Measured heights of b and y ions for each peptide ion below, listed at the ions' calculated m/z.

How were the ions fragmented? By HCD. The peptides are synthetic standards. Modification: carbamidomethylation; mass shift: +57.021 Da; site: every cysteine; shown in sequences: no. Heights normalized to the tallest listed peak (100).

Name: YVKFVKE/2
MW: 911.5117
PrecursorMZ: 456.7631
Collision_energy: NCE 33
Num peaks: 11
148.06 47 y1
263.14 17 b2
276.16 56 y2
325.70 12 y5++
375.23 68 y6++
391.23 7 b3
522.29 43 y4
538.30 33 b4
637.37 16 b5
650.39 100 y5
749.46 23 y6

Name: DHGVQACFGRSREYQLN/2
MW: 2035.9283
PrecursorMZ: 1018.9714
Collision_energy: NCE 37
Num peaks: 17
133.06 6 y1
253.09 100 b2
310.11 79 b3
409.18 25 b4
537.24 17 b5
608.28 11 b6
686.32 5 b12++
750.84 5 b13++
768.31 4 b7
814.88 4 y13++
832.37 5 b14++
892.93 7 y15++
896.40 11 b15++
909.44 7 y7
915.38 4 b8
952.94 95 b16++
961.46 77 y16++

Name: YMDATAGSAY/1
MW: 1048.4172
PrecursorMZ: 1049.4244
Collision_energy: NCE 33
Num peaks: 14
182.08 10 y1
253.12 15 y2
295.11 25 b2
340.15 5 y3
397.17 8 y4
410.14 100 b3
468.21 5 y5
481.18 23 b4
569.26 6 y6
582.22 17 b5
653.26 10 b6
710.28 6 b7
797.31 6 b8
868.35 2 b9

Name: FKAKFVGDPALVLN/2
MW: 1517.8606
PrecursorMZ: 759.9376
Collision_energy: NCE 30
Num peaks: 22
133.06 27 y1
246.14 53 y2
276.17 12 b2
345.21 8 y3
347.21 4 b3
458.30 2 y4
475.30 5 b4
495.77 3 b9++
531.29 46 b10++
587.83 100 b11++
622.37 7 b5
626.39 10 y6
637.37 64 b12++
693.91 14 b13++
721.44 18 b6
778.46 3 b7
893.49 28 b8
1061.58 22 b10
1174.66 37 b11
1243.70 2 y12
1273.73 34 b12
1386.81 3 b13

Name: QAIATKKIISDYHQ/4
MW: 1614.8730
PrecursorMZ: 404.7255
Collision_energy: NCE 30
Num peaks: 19
147.08 77 y1
200.10 5 b2
284.14 69 y2
325.13 3 y5++
411.56 14 y10+++
435.24 45 y11+++
447.20 62 y3
472.93 12 y12+++
490.61 7 b13+++
496.61 5 y13+++
502.26 14 y8++
562.23 39 y4
566.31 18 y9++
616.84 18 y10++
649.26 100 y5
652.35 28 y11++
762.34 26 y6
875.43 15 y7
1003.52 11 y8

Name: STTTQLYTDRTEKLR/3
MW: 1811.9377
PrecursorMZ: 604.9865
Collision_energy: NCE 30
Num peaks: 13
175.12 3 y1
189.09 20 b2
401.75 9 y6++
416.30 4 y3
459.26 2 y7++
509.79 11 y8++
591.32 43 y9++
647.86 49 y10++
711.89 52 y11++
762.41 60 y12++
802.49 1 y6
812.94 100 y13++
863.46 4 y14++

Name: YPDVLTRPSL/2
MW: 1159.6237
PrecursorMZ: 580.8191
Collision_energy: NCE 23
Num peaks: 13
261.12 14 b2
316.19 14 y3
376.15 14 b3
472.29 10 y4
475.22 24 b4
499.29 100 y9++
573.34 29 y5
588.30 10 b5
686.42 48 y6
785.49 14 y7
845.45 14 b7
900.51 43 y8
997.57 10 y9